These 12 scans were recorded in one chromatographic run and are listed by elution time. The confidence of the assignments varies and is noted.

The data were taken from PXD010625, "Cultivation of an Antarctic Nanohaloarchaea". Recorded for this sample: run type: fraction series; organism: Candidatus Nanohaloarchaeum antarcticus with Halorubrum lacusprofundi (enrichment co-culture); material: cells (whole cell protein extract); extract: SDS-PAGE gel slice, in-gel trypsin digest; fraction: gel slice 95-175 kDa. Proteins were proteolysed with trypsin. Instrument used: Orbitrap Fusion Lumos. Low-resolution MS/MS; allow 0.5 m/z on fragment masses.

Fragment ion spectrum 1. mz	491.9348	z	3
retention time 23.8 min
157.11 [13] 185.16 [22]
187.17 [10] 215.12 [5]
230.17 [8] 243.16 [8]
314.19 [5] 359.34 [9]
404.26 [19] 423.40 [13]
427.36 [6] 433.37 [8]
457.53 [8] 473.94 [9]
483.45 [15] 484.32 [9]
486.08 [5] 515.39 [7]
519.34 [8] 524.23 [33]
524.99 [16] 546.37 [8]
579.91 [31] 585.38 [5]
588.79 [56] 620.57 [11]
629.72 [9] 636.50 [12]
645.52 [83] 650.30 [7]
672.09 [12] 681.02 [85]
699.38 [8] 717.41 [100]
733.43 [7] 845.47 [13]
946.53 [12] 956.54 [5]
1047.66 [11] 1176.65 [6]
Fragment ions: y3 = 404.26; y4 = 519.34; y6 = 717.41; y6(2+) = 359.34; y7 = 845.47; y7(2+) = 423.40; y8 = 946.53; y8(2+) = 473.94; y9 = 1047.66; y9(2+) = 524.23; y10 = 1176.65; y10(2+) = 588.79; y11(2+) = 645.52; y12(2+) = 681.02; b2 = 185.16; b4 = 427.36; b12(2+) = 650.30; y6-H2O = 699.38; y9-H2O(2+) = 515.39; y10-H2O(2+) = 579.91; y11-H2O(2+) = 636.50; y12-H2O(2+) = 672.09; y1-H2O or a2 = 157.11; p-H2O(3+) = 486.08
Putative peptide: IAIETTKPTN[+0.9840]TQR (very likely)

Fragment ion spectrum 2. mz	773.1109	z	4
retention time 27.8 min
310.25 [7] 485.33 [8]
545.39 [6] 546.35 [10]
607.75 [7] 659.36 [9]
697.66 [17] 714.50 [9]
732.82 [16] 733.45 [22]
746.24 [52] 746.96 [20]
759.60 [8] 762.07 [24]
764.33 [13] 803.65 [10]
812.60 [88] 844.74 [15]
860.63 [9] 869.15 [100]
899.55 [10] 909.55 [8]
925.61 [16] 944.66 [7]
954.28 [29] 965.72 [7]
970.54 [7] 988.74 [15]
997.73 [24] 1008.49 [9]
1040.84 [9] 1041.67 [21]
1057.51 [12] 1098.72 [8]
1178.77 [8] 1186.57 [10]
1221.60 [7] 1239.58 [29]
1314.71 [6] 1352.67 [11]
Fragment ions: y2 = 310.25; y12(2+) = 697.66; y13(2+) = 762.07; y14(2+) = 812.60; y15(2+) = 869.15; y16(2+) = 925.61; y17(2+) = 954.28; y18(2+) = 997.73; y20(2+) = 1098.72; y21(2+) = 1178.77; y25(3+) = 944.66; b4 = 485.33; b8 = 1008.49; b11 = 1239.58; b12 = 1352.67; b18(2+) = 1040.84; y14-H2O(2+) = 803.65; y18-H2O(2+) = 988.74; b11-H2O = 1221.60; b6 or b13(2+) = 733.45
Putative peptide: KENITM[+15.9949]C[+57.0215]DSSGIITEERVENGGVNEYK picked at isotope +1 (near certain)

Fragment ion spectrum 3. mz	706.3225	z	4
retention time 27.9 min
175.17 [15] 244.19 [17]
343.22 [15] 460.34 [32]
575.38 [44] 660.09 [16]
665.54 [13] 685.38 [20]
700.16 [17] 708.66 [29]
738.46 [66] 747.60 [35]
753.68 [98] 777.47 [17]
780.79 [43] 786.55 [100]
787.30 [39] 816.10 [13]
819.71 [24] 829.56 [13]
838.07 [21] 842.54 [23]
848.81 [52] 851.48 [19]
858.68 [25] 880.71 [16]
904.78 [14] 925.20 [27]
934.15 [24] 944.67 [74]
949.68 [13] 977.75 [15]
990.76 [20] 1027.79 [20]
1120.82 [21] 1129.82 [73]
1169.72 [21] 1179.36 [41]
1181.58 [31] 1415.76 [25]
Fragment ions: y5 = 575.38; y6 = 738.46; y7 = 851.48; y11 = 1181.58; y12(2+) = 660.09; y13 = 1415.76; y13(2+) = 708.66; y15(2+) = 858.68; y17(2+) = 944.67; b3-H2O = 244.19; b4-H2O = 343.22; b7-H2O = 685.38; b19-H2O(2+) = 977.75; y1 or b2 = 175.17; y4 or b5 = 460.34
Putative peptide: SSSVVGE[+57.0215]TMGDYHPHGDSAIYDTLAR (long shot) / SSSVVGETM[+57.0215]GDYHPHGDSAIYDTLAR (long shot)
Too few site-determining ions to place the modification firmly.

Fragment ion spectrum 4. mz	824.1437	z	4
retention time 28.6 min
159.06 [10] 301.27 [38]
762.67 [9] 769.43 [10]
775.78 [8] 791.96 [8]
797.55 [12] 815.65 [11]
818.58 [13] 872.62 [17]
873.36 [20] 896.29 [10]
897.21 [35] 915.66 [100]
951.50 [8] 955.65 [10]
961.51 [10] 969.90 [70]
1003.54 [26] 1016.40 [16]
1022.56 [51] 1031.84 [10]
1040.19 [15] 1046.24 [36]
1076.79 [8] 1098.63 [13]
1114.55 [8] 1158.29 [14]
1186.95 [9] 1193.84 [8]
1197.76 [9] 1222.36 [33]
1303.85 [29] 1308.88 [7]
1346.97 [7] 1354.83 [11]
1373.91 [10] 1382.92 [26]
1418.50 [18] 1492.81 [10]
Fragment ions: y3 = 301.27; y9 = 961.51; y10 = 1098.63; y11 = 1197.76; y16(2+) = 897.21; y19(2+) = 1031.84; y21(3+) = 769.43; y23(3+) = 872.62; y26(3+) = 969.90; y27(3+) = 1003.54; y29(3+) = 1046.24; b2 = 159.06; b26(3+) = 951.50; b22-H2O(2+) = 1158.29; b23-H2O(2+) = 1222.36; y24(3+) or b25-H2O(3+) = 896.29; y28(3+) or y19-H2O(2+) = 1022.56; b20-H2O(2+) or y29-H2O(3+) = 1040.19
Putative peptide: SAAGTYGAYFSRPGN[+0.9840]GIC[+57.0215]HQVHKENFAAPGK (very likely) / SAAGTYGAYFSRPGNGIC[+57.0215]HQ[+0.9840]VHKENFAAPGK (long shot)
Too few site-determining ions to place the modification firmly.

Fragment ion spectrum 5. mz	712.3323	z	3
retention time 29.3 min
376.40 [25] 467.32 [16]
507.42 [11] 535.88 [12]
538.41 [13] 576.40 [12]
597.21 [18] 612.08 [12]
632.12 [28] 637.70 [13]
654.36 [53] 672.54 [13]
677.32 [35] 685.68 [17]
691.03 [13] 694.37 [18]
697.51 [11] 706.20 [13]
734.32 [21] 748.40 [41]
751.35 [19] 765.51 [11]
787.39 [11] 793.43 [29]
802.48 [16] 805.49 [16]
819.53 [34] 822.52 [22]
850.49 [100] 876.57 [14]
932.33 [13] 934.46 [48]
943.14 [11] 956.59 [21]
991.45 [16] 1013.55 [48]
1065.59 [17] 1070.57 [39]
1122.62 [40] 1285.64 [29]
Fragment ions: no assignments
Putative peptide: unidentified

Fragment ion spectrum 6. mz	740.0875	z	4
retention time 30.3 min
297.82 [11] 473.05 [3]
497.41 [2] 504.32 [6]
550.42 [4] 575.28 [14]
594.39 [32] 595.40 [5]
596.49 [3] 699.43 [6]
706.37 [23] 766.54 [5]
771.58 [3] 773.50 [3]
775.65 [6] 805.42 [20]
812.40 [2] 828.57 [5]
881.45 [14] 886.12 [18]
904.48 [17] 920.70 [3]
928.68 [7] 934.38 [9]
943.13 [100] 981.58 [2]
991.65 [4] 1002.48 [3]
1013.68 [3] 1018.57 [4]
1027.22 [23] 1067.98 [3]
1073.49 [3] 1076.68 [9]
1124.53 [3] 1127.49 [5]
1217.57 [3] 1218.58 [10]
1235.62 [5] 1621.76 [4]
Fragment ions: y5 = 504.32; y6 = 575.28; y7 = 706.37; y8 = 805.42; y9 = 904.48; y12(2+) = 594.39; y15(2+) = 773.50; b7 = 699.43; b8 = 812.40; b11 = 1127.49; b17(2+) = 943.13; b18(2+) = 991.65; b19(2+) = 1027.22; b20(2+) = 1076.68; b10-NH3 = 981.58; b17-NH3(2+) or b17-H2O(2+) = 934.38
Putative peptide: ARDNAGNIADEHFQDDN[+0.9840]PAVVMANSGAR picked at isotope +1 (toss-up) / ARDNAGNIADEHFQ[+0.9840]DDNPAVVMANSGAR picked at isotope +1 (long shot)

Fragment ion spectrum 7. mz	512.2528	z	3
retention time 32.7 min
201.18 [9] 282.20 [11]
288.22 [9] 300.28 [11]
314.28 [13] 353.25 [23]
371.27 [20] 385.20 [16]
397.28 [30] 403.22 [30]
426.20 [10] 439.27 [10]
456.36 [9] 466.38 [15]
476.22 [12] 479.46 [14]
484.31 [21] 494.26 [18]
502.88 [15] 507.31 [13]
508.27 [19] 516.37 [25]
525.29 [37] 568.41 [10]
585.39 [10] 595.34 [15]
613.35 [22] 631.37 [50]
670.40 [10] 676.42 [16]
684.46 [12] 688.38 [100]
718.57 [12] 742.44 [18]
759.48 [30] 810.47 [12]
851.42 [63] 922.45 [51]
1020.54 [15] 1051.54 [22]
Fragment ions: y3 = 397.28; y4 = 525.29; y5 = 688.38; y6 = 851.42; y6(2+) = 426.20; y7 = 922.45; y8 = 1051.54; b2 = 201.18; b3 = 300.28; b4 = 371.27; b5 = 484.31; b7 = 684.46; y4-H2O = 507.31; y4-NH3 = 508.27; y5-H2O = 670.40; b3-H2O = 282.20; b4-H2O = 353.25; b5-H2O = 466.38; b6-H2O = 595.34; b6 or b11(2+) = 613.35
Putative peptide: EAVALQ[+0.9840]AYYQSYK (near certain)

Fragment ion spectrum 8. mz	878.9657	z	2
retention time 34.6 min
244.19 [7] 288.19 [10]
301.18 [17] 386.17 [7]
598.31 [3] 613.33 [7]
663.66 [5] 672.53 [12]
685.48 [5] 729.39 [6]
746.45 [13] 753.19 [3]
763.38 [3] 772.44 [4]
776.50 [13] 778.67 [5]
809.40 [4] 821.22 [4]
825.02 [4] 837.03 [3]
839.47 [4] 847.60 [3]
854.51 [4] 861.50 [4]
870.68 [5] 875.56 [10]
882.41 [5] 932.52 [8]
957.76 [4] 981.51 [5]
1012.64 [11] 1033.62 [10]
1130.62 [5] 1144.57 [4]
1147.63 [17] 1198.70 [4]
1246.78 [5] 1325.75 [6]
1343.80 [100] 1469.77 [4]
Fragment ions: y6 = 746.45; y7 = 875.56; y8 = 932.52; y9 = 1033.62; y10 = 1147.63; y11 = 1246.78; y12 = 1343.80; y12(2+) = 672.53; b2 = 244.19; b3 = 301.18; b9 = 882.41; y10-NH3 = 1130.62; y12-H2O = 1325.75; a4 = 386.17; a9 = 854.51
Putative peptide: N[+0.9840]QGIPVNTGEPIVVYR (very likely) / NQ[+0.9840]GIPVNTGEPIVVYR (long shot)
Too few site-determining ions to place the modification firmly.

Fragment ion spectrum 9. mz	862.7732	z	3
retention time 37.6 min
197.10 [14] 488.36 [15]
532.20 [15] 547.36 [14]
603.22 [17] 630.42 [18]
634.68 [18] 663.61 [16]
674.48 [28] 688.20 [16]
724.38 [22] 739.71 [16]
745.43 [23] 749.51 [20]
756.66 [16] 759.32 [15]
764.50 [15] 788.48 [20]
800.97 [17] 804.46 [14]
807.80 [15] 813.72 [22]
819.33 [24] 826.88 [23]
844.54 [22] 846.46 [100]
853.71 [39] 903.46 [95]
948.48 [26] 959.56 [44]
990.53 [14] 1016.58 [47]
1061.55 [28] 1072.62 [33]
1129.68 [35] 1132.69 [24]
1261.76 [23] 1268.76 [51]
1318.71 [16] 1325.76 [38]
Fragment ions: y4 = 488.36; y6 = 674.48; y7 = 846.46; y8 = 903.46; y9 = 1016.58; y10 = 1129.68; y12 = 1325.76; y12(2+) = 663.61; b5 = 547.36; b9 = 948.48; b10 = 1061.55; b12 = 1261.76; b7-H2O = 745.43
Putative peptide: AAYQLSEQGIAEPVLLGD[+57.0215]ADEIAR (likely)

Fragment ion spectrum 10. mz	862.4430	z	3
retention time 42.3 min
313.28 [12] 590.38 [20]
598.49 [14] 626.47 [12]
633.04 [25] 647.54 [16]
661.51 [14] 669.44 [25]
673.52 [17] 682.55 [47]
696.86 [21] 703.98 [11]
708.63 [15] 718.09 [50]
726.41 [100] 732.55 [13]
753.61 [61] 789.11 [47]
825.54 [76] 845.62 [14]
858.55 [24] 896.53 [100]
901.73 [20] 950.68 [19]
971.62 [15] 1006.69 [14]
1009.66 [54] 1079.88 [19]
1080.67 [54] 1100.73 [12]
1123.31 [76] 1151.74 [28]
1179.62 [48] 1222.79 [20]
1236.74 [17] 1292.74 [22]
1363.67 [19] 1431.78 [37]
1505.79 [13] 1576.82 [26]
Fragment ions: y6 = 598.49; y7 = 669.44; y8 = 726.41; y9 = 825.54; y10 = 896.53; y11 = 1009.66; y12 = 1080.67; y13 = 1151.74; y14 = 1222.79; y15(2+) = 647.54; y16(2+) = 703.98; y19(2+) = 901.73; y22(2+) = 1079.88; y23(2+) = 1123.31; y26(2+) = 1236.74; b11(2+) = 590.38; b12 = 1292.74; b13 = 1363.67; b13(2+) = 682.55; b14(2+) = 718.09; b15 = 1505.79; b15(2+) = 753.61; b16 = 1576.82; b16(2+) = 789.11; b17(2+) = 845.62; b13-H2O(2+) = 673.52; a4 = 313.28; b11 or y24(2+) = 1179.62
Putative peptide: LGGISEQVEDEIAAAALAVGASHAGVK + a sodium ion in place of a proton (+21.982 Da) (site open) (very likely)

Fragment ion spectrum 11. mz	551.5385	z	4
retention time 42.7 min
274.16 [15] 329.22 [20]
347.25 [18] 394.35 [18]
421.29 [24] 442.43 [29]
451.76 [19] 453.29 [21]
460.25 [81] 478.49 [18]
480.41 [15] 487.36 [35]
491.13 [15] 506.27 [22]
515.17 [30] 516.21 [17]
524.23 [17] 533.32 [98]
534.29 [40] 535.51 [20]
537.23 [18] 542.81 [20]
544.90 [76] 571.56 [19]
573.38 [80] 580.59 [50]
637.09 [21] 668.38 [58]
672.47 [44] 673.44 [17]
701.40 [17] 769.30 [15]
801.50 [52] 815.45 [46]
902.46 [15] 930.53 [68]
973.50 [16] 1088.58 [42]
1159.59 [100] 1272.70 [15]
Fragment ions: y3 = 347.25; y4 = 460.25; y5 = 573.38; y6 = 672.47; y7 = 801.50; y8 = 930.53; b3 = 329.22; b6 = 668.38; b8 = 902.46; b8(2+) = 451.76; b9 = 973.50; b9(2+) = 487.36; b10 = 1088.58; b10(2+) = 544.90; b11 = 1159.59; b11(2+) = 580.59; b12 = 1272.70; b12(2+) = 637.09; b13(2+) = 701.40; b11-H2O(2+) = 571.56; b7 or b15(2+) = 815.45; y6 iso1 = 673.44
Putative peptide: DGRLPEFSADAIEEVILEAK picked at isotope +1 (near certain)

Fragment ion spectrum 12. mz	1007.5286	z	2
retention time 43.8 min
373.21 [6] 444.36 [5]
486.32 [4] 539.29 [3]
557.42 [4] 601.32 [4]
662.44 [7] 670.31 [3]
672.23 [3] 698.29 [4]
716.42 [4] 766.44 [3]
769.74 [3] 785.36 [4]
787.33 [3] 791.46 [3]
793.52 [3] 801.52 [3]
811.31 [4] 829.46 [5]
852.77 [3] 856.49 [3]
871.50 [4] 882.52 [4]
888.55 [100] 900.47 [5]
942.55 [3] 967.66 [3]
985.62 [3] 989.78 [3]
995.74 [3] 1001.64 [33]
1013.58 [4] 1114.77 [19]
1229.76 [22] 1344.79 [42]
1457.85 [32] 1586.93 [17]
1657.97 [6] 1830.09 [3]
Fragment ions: y3 = 373.21; y4 = 444.36; y6 = 662.44; y7 = 791.46; y8 = 888.55; y9 = 1001.64; y10 = 1114.77; y11 = 1229.76; y12 = 1344.79; y13 = 1457.85; y14 = 1586.93; y15 = 1657.97; y15(2+) = 829.46; y17 = 1830.09; b6 = 557.42; b7 = 670.31; b8 = 785.36; b9 = 900.47; b10 = 1013.58; y8-NH3 = 871.50; b6-H2O = 539.29; b9-H2O = 882.52; a10 = 985.62
Putative peptide: LAN[+0.9840]GAELDDLLPEAFAVVR (very likely)